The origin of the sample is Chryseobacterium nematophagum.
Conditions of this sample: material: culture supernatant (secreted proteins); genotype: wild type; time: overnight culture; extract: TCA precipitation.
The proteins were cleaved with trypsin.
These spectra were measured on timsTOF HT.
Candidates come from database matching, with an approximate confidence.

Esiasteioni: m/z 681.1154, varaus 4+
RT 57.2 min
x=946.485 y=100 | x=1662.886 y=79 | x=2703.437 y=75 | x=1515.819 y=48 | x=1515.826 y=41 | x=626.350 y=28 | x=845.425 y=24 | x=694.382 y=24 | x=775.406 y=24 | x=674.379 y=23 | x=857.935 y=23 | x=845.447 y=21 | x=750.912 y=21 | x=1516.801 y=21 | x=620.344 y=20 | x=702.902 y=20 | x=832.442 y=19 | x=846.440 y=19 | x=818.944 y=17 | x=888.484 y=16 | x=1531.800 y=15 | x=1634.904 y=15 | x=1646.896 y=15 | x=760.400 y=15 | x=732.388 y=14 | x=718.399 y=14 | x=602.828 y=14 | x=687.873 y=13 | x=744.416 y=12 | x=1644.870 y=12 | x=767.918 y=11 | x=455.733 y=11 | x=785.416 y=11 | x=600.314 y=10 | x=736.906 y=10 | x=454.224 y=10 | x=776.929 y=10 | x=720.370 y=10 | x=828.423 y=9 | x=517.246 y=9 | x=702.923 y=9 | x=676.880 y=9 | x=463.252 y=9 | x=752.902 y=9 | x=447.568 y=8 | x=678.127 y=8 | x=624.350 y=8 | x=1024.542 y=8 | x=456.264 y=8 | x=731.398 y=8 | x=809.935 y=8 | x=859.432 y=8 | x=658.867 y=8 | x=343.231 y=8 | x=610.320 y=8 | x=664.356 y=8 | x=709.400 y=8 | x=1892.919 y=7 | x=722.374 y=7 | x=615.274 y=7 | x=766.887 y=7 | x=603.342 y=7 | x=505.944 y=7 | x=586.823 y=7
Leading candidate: IFLRDDDKSLIAQFLTNGTESIPK
Certainty: 90%
Modified residues: none
Chemical formula: C122H197N31O39
Theoretical neutral mass: 2720.4385 Da
Mass error: -2.2 ppm
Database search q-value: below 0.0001
From protein: Thioredoxin family protein (D1632_16630, A0A3M7L880)
Ion assignments:
x=946.485 y=100 (y9) | x=1662.886 y=79 (b14) | x=2703.437 y=75 (unassigned) | x=1515.819 y=48 (b13) | x=1515.826 y=41 (unassigned) | x=626.350 y=28 (b16+++) | x=845.425 y=24 (unassigned) | x=694.382 y=24 (b12++) | x=775.406 y=24 (unassigned) | x=674.379 y=23 (y6) | x=857.935 y=23 (unassigned) | x=845.447 y=21 (y8) | x=750.912 y=21 (y14-H2O++) | x=1516.801 y=21 (unassigned) | x=620.344 y=20 (unassigned) | x=702.902 y=20 (unassigned) | x=832.442 y=19 (unassigned) | x=846.440 y=19 (unassigned) | x=818.944 y=17 (unassigned) | x=888.484 y=16 (b15++) | x=1531.800 y=15 (unassigned) | x=1634.904 y=15 (unassigned) | x=1646.896 y=15 (unassigned) | x=760.400 y=15 (b6) | x=732.388 y=14 (unassigned) | x=718.399 y=14 (unassigned) | x=602.828 y=14 (unassigned) | x=687.873 y=13 (unassigned) | x=744.416 y=12 (unassigned) | x=1644.870 y=12 (b14-H2O) | x=767.918 y=11 (unassigned) | x=455.733 y=11 (unassigned) | x=785.416 y=11 (unassigned) | x=600.314 y=10 (unassigned) | x=736.906 y=10 (unassigned) | x=454.224 y=10 (unassigned) | x=776.929 y=10 (unassigned) | x=720.370 y=10 (unassigned) | x=828.423 y=9 (y8-NH3) | x=517.246 y=9 (unassigned) | x=702.923 y=9 (unassigned) | x=676.880 y=9 (unassigned) | x=463.252 y=9 (b12+++) | x=752.902 y=9 (unassigned) | x=447.568 y=8 (unassigned) | x=678.127 y=8 (unassigned) | x=624.350 y=8 (unassigned) | x=1024.542 y=8 (b18++) | x=456.264 y=8 (unassigned) | x=731.398 y=8 (y7) | x=809.935 y=8 (unassigned) | x=859.432 y=8 (unassigned) | x=658.867 y=8 (b11++) | x=343.231 y=8 (unassigned) | x=610.320 y=8 (unassigned) | x=664.356 y=8 (b17+++) | x=709.400 y=8 (unassigned) | x=1892.919 y=7 (unassigned) | x=722.374 y=7 (unassigned) | x=615.274 y=7 (unassigned) | x=766.887 y=7 (unassigned) | x=603.342 y=7 (unassigned) | x=505.944 y=7 (b13+++) | x=586.823 y=7 (unassigned)